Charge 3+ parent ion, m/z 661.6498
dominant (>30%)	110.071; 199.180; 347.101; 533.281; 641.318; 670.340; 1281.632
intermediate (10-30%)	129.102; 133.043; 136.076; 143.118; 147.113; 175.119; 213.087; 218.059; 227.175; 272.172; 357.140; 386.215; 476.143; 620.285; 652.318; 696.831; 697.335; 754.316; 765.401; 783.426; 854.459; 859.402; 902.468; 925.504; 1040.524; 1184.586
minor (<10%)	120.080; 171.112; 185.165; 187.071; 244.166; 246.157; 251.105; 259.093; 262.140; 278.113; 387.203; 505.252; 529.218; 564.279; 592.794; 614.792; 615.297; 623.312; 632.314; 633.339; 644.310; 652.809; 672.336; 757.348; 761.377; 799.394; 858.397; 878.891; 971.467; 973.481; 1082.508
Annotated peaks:
641.318: y(12)²⁺
199.180: a(2)
1281.632: y(12)
670.340: y(5)
110.071: imm H
347.101: int(C(+57.02)GE)
533.281: y(4)
133.043: imm C(cam)
783.426: y(6)
227.175: b(2)
218.059: int(C(+57.02)G)
175.119: y(1)
925.504: y(8)
697.335: y(13)-NH3²⁺
854.459: y(7)
476.143: int(C(+57.02)GEE)
696.831: y(13)-H2O²⁺
1184.586: y(11)
272.172: y(2)
386.215: y(3)
357.140: int(PGSD)
1040.524: y(9)
187.071: int(GE)
592.794: y(11)²⁺
632.314: y(12)-H2O²⁺
120.080: imm F
387.203: b(3)
878.891: y(16)²⁺
259.093: int(EE)
564.279: y(10)²⁺
Top candidate: LLC(+57.02)GEEPGSDAALHFNPR, 0.99
Molecular formula: C85H131N25O28S | Monoisotopic mass: 1981.9316 Da | Error: -2.0 ppm | Explained intensity: 69% | Bond coverage: 14 of 17 | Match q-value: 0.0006 | Specificity: one end was not made by the enzyme

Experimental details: The sample derives from Bos taurus. Experimental condition: strain: Holstein; material: rumen epithelium. Proteins were cut into peptides with trypsin. Acquisition: HCD on Q Exactive HF.